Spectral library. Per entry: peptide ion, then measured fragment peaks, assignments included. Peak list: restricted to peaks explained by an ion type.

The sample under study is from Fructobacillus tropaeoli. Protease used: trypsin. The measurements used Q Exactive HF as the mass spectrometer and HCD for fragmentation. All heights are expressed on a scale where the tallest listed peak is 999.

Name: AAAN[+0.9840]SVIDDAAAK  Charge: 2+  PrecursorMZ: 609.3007
60.045	29	imm S
72.081	365	imm V
84.081	233	imm K-NH3
86.097	637	imm L/I
88.040	61	imm D
115.087	581	a2
129.102	342	y1-H2O
130.087	77	y1-NH3
143.081	999	b2
147.113	162	y1
200.139	33	y2-H2O
214.118	190	b3
218.150	107	y2
256.093	95	internal AN[+0.9840]S-H2O
258.109	184	internal AAN[+0.9840]
274.102	101	internal AN[+0.9840]S
289.187	86	y3
329.145	111	b4
360.224	119	y4
398.167	36	b5-H2O
416.178	42	b5
475.251	108	y5
590.278	159	y6
703.361	268	y7
889.460	26	y9
Probability: 90%